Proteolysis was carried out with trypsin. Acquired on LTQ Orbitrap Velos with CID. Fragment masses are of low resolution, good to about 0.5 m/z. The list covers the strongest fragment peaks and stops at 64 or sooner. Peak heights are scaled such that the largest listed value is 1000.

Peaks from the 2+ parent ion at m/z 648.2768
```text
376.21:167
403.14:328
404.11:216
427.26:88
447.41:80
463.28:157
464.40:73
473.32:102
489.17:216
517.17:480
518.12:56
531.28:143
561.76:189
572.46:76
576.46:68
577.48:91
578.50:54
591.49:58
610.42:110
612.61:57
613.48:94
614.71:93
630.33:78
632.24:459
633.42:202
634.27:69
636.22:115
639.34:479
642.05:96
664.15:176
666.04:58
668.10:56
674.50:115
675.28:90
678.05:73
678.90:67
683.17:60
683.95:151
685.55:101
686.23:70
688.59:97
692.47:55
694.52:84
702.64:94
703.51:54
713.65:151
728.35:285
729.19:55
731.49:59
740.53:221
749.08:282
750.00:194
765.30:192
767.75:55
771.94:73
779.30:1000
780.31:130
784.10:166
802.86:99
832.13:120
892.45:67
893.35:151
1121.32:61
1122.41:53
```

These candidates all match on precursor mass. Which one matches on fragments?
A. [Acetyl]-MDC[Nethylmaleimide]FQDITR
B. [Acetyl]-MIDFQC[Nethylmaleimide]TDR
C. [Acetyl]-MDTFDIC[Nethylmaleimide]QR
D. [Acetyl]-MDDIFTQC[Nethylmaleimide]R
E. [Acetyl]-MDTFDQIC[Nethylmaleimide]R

The peptide is [Acetyl]-MDDIFTQC[Nethylmaleimide]R (D). Number of matched b and y ions: 7 for A, 4 for B, 5 for C, 12 for D and 6 for E.

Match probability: 99%
Ion assignments: 376.21 a3 | 403.14 y2 | 404.11 b3 | 489.17 a4 | 517.17 b4 | 518.12 b4 isotope | 531.28 y3 | 561.76 y8++ | 632.24 y4 | 633.42 y4 isotope | 636.22 a5 | 639.34 parent-H2O++ | 664.15 b5 | 765.30 b6 | 779.30 y5 | 780.31 y5 isotope | 892.45 y6 | 893.35 b7 | 1121.32 b8